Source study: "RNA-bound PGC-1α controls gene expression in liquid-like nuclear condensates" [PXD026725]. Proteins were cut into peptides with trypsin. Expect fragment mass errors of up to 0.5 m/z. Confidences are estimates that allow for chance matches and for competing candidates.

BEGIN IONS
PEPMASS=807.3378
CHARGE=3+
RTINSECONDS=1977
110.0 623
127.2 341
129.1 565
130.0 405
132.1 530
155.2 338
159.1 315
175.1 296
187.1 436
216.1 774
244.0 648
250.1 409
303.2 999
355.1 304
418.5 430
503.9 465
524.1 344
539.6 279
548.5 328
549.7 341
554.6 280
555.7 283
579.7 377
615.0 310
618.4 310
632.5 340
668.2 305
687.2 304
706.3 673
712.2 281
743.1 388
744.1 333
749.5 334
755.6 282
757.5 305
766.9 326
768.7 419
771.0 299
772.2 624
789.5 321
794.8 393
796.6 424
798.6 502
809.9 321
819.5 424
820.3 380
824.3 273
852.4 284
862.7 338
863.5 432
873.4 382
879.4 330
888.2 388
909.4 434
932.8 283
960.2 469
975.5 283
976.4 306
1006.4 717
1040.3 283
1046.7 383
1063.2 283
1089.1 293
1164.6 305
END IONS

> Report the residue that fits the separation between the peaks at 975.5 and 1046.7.
Here the gap is 71.2, a match for alanine (A) with its residue mass of 71.0.

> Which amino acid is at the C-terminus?
Arginine, symbol R.

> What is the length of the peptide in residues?
Its length is 21 residues.

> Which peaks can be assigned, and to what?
{"303.2": "y2", "216.1": "a2", "706.3": "y5", "244.0": "b2", "772.2": "y13 2+", "110.0": "imm H", "960.2": "y16 2+", "418.5": "y3", "819.5": "y6", "1046.7": "y9", "159.1": "imm W", "175.1": "y1", "1089.1": "y19 2+", "975.5": "y8"}

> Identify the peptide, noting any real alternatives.
GWGNSDC[Carbamidomethyl]THDEDAGVIC[Carbamidomethyl]KDQR
ID confidence: very strong
Competing matches: none

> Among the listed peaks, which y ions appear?
y1, y2, y3, y5, y6, y8, y9, y13, y16 and y19.